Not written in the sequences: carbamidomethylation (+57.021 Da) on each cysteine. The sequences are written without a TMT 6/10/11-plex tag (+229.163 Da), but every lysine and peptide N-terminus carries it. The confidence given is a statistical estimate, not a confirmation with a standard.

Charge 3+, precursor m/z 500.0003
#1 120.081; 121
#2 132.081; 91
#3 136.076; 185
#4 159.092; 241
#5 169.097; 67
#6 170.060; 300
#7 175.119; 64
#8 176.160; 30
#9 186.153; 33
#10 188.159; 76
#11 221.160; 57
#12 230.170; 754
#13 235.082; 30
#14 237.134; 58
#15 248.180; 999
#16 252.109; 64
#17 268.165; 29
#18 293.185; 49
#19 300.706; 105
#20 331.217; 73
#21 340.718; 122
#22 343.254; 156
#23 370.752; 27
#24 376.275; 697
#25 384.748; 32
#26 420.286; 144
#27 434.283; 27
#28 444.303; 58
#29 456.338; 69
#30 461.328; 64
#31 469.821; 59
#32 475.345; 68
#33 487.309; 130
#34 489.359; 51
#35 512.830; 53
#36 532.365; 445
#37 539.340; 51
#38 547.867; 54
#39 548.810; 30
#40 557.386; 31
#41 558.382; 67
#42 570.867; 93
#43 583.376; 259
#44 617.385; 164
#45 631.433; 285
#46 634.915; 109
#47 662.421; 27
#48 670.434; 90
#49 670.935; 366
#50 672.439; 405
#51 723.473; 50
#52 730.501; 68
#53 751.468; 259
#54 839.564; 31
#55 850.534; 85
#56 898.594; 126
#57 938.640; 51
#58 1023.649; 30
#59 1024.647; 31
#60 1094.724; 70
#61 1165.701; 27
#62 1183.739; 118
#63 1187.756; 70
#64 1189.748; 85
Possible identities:
1) TLRPAVVGVK, firm
Modified residues: only the fixed ones
Theoretical neutral mass: 1496.9808 Da
Error: -1.2 ppm
From protein: Voltage-dependent calcium channel subunit alpha-2/delta-2 (CACNA2D2, Q9NY47)
Protein positions: 836-845
Measured neutral mass: 1496.979 Da
What each peak is: [(230.170, "tag ion"), (376.275, "y1"), (532.365, "y3"), (631.433, "y4"), (583.376, "b3-NH3"), (751.468, "b5-NH3"), (898.594, "y7"), (340.718, "b4-NH3^2"), (300.706, "b3^2"), (850.534, "b6-NH3"), (331.217, "b1"), (730.501, "y5"), (475.345, "y2"), (444.303, "b2"), (384.748, "b5^2"), (1024.647, "b8 M+1"), (1023.649, "b8"), (268.165, "internal PAV"), (434.283, "b6^2")]

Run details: Species sampled: Homo sapiens. Recorded for this sample: material: lung tissue; clinical group: never-smoker lung adenocarcinoma without EGFR or ALK alteration; extract: tryptic peptides, high-pH reversed-phase fraction, global proteome; fraction: 23. The proteins were cleaved with trypsin. Mass spectrometer: Q Exactive. Fragmentation method: HCD.